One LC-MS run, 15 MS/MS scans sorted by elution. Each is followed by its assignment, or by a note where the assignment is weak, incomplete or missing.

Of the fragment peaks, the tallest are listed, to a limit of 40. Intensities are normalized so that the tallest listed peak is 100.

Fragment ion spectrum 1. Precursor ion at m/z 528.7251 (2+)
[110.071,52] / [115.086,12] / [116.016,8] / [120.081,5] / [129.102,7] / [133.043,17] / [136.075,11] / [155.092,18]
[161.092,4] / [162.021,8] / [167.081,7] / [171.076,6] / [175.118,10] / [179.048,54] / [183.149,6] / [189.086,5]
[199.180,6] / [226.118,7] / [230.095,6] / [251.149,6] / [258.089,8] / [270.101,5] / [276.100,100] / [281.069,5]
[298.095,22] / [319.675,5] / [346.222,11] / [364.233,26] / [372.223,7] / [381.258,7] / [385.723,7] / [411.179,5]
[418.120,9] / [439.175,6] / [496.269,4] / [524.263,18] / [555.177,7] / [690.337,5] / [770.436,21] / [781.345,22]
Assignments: nothing assigned
Suggested sequence: unassigned

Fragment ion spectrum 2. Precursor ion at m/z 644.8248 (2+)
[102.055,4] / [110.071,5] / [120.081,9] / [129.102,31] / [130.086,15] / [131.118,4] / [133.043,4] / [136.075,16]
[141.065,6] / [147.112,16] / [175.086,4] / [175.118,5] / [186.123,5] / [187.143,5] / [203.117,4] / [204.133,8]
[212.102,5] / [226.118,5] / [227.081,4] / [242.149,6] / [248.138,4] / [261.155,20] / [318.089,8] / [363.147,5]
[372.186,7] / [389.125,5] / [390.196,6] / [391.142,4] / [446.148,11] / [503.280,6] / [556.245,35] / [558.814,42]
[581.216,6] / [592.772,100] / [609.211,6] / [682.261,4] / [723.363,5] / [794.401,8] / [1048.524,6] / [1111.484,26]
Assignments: 147.112 y1 +K | 556.245 b4 | 129.102 y1-H2O | 130.086 y1-NH3 | 212.102 b2-H2O | 102.055 imm. E | 136.075 imm. Y
Suggested sequence: TQYYSVSEALK [doubtful, 35%]; or QAVC(+57.02)RC(+57.02)RPNK [doubtful, 15%]
Another sequence also explains some of the peaks.

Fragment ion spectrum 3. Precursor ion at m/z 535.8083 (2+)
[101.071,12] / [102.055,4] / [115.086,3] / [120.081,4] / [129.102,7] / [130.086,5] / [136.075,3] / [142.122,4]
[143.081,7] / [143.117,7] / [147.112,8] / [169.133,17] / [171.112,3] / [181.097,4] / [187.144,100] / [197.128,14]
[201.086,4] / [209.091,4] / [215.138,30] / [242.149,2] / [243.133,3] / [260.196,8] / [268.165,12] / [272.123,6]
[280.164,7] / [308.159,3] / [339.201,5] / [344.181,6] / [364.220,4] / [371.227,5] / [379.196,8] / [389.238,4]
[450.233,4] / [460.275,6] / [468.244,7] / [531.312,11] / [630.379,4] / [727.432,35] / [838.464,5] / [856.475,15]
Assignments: nothing assigned
Suggested sequence: unknown

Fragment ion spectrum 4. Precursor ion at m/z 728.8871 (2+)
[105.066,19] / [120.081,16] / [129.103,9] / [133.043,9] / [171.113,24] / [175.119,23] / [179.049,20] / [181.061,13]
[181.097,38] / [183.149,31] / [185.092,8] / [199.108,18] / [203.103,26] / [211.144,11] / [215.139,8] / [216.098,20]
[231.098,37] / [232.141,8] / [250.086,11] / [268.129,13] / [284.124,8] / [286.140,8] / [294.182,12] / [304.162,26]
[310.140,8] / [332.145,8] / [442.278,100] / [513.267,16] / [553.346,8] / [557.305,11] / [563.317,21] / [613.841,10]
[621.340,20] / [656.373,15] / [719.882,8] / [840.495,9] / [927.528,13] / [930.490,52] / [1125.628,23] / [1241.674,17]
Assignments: 175.119 y1 +R | 232.141 y2 +G | 442.278 y4 +PI | 557.305 y5 +D | 656.373 y6 +V | 840.495 y8 +LA | 927.528 y9 +S | 1125.628 y11 +PT | 563.317 y11++ | 613.841 y12++ +T | 231.098 b2 +TE | 332.145 b3 +T | 203.103 a2 | 719.882 p-H2O++ | 171.113 internal-AV | 181.097 internal-TP-H2O | 183.149 internal-PI-CO | 199.108 internal-TP | 211.144 internal-PI | 268.129 internal-PTS-H2O | 286.140 internal-PTS
Suggested sequence: TETPTSLAVDPIGR [confident, 99%]

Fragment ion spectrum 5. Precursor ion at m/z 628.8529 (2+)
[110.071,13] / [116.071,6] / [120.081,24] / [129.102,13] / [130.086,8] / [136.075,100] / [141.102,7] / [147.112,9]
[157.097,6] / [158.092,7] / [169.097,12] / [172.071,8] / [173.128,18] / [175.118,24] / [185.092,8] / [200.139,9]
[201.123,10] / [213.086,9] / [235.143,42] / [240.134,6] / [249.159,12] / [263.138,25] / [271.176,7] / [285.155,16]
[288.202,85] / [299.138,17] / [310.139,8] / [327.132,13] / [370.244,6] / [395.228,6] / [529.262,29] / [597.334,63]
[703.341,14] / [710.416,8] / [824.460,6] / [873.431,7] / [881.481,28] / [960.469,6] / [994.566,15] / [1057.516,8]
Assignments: 175.118 y1 +R | 288.202 y2 +I | 597.334 y5 +PPD | 710.416 y6 +L | 824.460 y7 +N | 881.481 y8 +G | 994.566 y9 +I | 263.138 b2 +VY | 158.092 y1-NH3 | 271.176 y2-NH3 | 235.143 a2 | 172.071 internal-GN | 185.092 internal-PD-CO | 213.086 internal-PD | 285.155 internal-IGN | 310.139 internal-PPD | 136.075 imm. Y
Suggested sequence: VYIGNLPPDIR [confident, 99%]
Likely also present: SLPSFTETTFK [z=2] - 147.112 y1 | 201.123 b2 | 395.228 y3 | 873.431 y7 | 960.469 y8 | 1057.516 y9

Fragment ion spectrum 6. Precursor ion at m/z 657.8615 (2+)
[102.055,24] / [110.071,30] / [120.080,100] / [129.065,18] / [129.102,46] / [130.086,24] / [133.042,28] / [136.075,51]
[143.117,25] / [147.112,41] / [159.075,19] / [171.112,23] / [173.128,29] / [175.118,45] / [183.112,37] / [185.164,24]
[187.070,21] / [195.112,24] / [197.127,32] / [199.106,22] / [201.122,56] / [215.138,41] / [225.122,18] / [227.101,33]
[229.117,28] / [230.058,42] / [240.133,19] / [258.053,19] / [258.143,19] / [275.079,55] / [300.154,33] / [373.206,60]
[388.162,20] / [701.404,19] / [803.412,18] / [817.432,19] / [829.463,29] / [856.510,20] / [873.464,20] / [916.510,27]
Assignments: 175.118 y1 +R | 701.404 y5 | 829.463 y6 +Q | 258.143 b3 +VSA | 240.133 b3-H2O
Suggested sequence: VSADIQWQVIR [tentative, 60%]; or IGLDLAALNMQR [doubtful, 5%]
Another sequence also explains some of the peaks.

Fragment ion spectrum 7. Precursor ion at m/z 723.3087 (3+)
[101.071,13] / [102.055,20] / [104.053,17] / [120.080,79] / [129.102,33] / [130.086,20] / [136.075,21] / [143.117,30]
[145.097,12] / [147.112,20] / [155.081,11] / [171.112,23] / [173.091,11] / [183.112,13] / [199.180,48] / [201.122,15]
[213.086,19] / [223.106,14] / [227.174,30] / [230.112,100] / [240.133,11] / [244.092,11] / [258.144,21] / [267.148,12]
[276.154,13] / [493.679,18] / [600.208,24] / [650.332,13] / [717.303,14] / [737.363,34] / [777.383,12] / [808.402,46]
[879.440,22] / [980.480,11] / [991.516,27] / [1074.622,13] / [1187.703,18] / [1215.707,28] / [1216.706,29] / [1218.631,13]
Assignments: nothing assigned
Suggested sequence: no reliable match

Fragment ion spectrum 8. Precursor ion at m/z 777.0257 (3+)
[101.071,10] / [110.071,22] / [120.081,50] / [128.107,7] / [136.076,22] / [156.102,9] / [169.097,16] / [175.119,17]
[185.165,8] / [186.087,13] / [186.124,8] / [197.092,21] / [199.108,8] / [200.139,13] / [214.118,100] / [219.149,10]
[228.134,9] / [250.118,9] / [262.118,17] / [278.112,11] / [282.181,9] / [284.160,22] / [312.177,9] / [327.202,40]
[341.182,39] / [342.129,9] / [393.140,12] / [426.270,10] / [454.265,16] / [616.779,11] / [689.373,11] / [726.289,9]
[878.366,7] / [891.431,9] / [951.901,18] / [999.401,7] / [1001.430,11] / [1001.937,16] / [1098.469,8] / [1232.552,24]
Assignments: nothing assigned
Suggested sequence: not identified
Several fragments fit a peptide of similar m/z: VNIVFNYDMPEDSDTYLHR [z=3] - 175.119 y1 | 214.118 b2 | 312.177 y2 | 327.202 b3 | 426.270 b4 | 689.373 y5 | 891.431 y7 | 1232.552 y10

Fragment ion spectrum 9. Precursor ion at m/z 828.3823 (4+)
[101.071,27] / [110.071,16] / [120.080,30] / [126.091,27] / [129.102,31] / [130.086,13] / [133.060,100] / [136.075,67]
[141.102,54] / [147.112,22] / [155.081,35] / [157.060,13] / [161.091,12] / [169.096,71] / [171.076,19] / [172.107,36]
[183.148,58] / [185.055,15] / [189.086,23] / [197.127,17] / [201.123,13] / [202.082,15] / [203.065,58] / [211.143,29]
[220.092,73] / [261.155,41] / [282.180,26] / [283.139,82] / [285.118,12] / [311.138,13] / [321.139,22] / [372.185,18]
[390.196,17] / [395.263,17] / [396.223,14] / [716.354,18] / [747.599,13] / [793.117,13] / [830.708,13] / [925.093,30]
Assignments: nothing assigned
Suggested sequence: no confident match

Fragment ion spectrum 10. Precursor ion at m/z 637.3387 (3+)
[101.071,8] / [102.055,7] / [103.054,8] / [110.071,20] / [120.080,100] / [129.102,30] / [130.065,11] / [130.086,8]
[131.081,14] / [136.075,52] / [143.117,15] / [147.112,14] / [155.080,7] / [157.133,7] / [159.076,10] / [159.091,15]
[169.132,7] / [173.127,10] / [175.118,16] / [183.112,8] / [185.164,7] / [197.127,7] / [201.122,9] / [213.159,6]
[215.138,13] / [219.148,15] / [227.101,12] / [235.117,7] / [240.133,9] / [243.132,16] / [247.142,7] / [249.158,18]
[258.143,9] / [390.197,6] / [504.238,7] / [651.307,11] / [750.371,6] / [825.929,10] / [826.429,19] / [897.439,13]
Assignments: 147.112 y1 +K | 390.197 y3 +NE | 504.238 y4 +N | 651.307 y5 +F | 750.371 y6 +V | 897.439 y7 +F | 129.102 y1-H2O | 130.086 y1-NH3 | 258.143 y2-H2O | 130.065 y2-NH3++ | 157.133 a2 | 102.055 imm. E | 120.080 imm. F
Suggested sequence: LASNNLISTVFVFNNEK [fairly confident, 90%]

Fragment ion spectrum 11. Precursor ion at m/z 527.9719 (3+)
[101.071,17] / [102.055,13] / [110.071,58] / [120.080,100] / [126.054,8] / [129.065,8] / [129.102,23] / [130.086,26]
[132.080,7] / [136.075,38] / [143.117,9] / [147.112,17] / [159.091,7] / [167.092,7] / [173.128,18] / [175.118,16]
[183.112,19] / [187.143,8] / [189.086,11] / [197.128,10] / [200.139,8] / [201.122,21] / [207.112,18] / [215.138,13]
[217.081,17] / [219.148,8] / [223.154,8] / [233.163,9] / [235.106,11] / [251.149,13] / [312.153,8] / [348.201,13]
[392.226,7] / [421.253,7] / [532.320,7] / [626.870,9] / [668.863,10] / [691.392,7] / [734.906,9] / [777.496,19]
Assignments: 147.112 y1 +K | 777.496 y7 | 626.870 y11++ | 691.392 y12++ +E | 734.906 y13++ +S | 201.122 b2 +IS | 668.863 b12++ | 129.102 y1-H2O | 130.086 y1-NH3 | 183.112 b2-H2O | 312.153 b3-H2O | 173.128 a2 | 189.086 internal-SE-CO | 207.112 internal-SF-CO | 217.081 internal-SE | 223.154 internal-LH-CO | 235.106 internal-SF | 251.149 internal-LH | 348.201 internal-PLH | 421.253 internal-HLAV | 532.320 internal-PLHLA | 101.071 imm. Q | 102.055 imm. E | 110.071 imm. H | 120.080 imm. F
Suggested sequence: ISEISFQPLHLAVK [fairly confident, 90%]

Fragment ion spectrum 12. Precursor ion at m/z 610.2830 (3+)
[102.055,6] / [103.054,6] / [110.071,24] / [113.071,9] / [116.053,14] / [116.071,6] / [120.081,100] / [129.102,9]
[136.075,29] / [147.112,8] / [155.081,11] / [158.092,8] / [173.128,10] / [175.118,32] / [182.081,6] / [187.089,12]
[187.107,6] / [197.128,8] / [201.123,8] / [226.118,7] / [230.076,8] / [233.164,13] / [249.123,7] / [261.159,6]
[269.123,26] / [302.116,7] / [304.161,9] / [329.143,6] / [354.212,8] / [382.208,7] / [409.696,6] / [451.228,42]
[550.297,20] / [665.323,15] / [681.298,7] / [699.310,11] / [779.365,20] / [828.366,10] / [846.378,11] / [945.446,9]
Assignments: nothing assigned
Suggested sequence: not identified

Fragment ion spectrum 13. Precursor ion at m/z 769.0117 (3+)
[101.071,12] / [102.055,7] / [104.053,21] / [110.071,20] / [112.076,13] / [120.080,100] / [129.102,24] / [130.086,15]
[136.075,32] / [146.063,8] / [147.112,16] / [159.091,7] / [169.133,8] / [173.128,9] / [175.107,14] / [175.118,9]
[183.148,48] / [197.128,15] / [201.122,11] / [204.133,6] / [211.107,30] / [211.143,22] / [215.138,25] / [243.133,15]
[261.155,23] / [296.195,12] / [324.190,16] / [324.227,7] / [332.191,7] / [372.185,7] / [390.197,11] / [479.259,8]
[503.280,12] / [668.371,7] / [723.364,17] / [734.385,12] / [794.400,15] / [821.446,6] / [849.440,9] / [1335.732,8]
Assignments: nothing assigned
Suggested sequence: none found

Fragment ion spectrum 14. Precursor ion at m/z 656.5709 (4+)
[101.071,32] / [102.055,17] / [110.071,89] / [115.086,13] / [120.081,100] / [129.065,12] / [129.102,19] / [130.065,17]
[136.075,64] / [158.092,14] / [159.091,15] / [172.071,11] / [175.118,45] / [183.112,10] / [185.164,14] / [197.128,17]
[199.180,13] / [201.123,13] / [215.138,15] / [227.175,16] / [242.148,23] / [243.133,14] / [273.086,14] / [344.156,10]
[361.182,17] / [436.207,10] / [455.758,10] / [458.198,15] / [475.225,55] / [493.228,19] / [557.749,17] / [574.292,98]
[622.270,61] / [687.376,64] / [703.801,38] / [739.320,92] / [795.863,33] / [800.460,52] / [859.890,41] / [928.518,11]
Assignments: nothing assigned
Suggested sequence: unidentified

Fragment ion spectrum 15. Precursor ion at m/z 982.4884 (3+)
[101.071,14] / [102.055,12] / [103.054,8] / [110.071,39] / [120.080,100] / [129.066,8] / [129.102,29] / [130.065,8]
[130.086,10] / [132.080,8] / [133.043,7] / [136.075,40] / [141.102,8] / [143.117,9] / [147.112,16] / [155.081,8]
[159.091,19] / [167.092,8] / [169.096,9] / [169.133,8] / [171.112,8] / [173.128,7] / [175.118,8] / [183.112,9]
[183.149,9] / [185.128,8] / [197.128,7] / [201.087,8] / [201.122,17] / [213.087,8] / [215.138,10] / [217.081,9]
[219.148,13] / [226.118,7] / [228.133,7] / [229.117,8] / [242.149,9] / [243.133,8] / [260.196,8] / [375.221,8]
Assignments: nothing assigned
Suggested sequence: no confident match

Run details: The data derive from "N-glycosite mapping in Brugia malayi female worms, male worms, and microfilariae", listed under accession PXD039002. The biological source of the sample is Brugia malayi. Conditions of this sample: material: microfilariae; time: microfilariae; treatment: PNGase F deglycosylation in 18O water; extract: total tryptic peptides (no enrichment). Peptides were produced with trypsin as the protease. Acquired on Q Exactive with HCD.